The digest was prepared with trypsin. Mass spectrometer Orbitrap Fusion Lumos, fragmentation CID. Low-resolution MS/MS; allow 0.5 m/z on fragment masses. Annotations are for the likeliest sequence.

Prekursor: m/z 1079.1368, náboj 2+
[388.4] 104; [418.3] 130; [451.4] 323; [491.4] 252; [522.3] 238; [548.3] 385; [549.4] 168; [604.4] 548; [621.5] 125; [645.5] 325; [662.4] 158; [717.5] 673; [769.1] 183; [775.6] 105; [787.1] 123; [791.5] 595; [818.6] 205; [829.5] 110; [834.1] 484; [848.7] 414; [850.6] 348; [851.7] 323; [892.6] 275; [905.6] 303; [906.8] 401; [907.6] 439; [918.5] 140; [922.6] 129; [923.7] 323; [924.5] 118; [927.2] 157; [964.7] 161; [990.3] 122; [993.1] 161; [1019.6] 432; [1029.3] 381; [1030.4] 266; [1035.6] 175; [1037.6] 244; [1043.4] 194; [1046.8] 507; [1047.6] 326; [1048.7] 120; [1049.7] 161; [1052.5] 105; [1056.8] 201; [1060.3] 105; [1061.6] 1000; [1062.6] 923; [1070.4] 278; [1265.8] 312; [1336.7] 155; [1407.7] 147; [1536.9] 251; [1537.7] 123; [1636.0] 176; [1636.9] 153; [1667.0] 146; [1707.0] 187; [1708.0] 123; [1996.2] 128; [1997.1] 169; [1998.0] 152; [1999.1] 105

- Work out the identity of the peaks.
  451.4 -> y(1); 522.3 -> y(2); 621.5 -> y(3); 892.6 -> y(6); 1667.0 -> y(10); 834.1 -> y(10)^2; 491.4 -> b(2); 923.7 -> b(3); 1037.6 -> b(4); 1265.8 -> b(6); 1336.7 -> b(7); 1407.7 -> b(8); 1536.9 -> b(9); 769.1 -> b(9)^2; 1636.0 -> b(10); 818.6 -> b(10)^2; 1707.0 -> b(11); 905.6 -> b(3)-H2O; 1019.6 -> b(4)-H2O; 1070.4 -> precursor-H2O^2; 924.5 -> b(3) 13C; 1537.7 -> b(9) 13C; 1636.9 -> b(10) 13C; 1708.0 -> b(11) 13C

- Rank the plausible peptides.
  (+304.21)-ADK(+304.21)NEVAAEVAK(+304.21) - 99%